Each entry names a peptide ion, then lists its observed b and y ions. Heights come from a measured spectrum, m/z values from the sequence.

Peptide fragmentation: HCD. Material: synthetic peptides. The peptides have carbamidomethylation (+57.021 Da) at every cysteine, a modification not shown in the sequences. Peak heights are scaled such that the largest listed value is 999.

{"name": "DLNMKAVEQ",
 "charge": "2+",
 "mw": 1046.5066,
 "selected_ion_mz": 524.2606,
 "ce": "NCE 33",
 "m_z": [147.076,229.118,276.119,343.161,446.225,466.747,474.202,574.320,602.297,673.334,772.402,819.403,901.445,932.487],
 "h": [999,150,22,102,14,26,47,83,27,142,55,110,61,30],
 "ion": ["y1","b2","y2","b3","y4","y8 2+","b4","y5","b5","b6","b7","y7","b8","y8"]}

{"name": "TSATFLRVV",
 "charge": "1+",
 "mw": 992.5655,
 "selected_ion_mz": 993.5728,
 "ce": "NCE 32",
 "m_z": [189.087,217.155,260.124,361.172,373.256,486.340,508.240,621.324,633.408,734.456,777.425,805.493,876.494,892.525],
 "h": [53,51,79,217,139,145,242,142,119,71,999,82,368,115],
 "ion": ["b2","y2","b3","b4","y3","y4","b5","b6","y5","y6","b7","y7","b8","y8"]}

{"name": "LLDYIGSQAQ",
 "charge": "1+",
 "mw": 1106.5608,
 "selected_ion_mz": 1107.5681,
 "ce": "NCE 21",
 "m_z": [227.175,342.202,346.172,433.204,490.226,505.266,603.310,618.350,675.371,762.403,766.373,881.400,890.462,961.499],
 "h": [9,36,33,44,224,357,267,420,161,255,132,82,694,999],
 "ion": ["b2","b3","y3","y4","y5","b4","y6","b5","b6","b7","y7","y8","b8","b9"]}

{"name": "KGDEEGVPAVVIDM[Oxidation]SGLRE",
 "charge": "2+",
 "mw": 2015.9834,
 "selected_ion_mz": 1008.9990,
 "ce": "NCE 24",
 "m_z": [301.151,304.162,430.193,559.236,616.257,708.334,715.326,812.378,823.361,883.416,935.472,936.445,944.951,982.484,1035.514,1081.552,1134.582,1194.636,1302.672,1309.663,1458.762],
 "h": [84,16,65,116,37,193,999,21,79,61,132,140,72,131,115,53,34,31,534,66,40],
 "ion": ["b3","y2","b4","b5","b6","y6","b7","b8","y7","b9","b18 2+","y8","y18 2+","b10","y9","b11","y10","b12","y12","b13","y14"]}

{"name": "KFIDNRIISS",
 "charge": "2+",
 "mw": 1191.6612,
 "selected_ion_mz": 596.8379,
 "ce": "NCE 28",
 "m_z": [106.050,193.082,276.171,306.166,387.716,389.255,419.250,444.259,500.801,504.282,532.790,544.317,575.351,689.394,774.426,804.421,887.510,917.505,1000.594,1064.573],
 "h": [26,177,254,34,97,120,8,226,740,276,12,345,37,612,42,492,87,996,76,999],
 "ion": ["y1","y2","b2","y3","b6 2+","b3","y4","b7 2+","b8 2+","b4","y9 2+","b9 2+","y5","y6","b6","y7","b7","y8","b8","y9"]}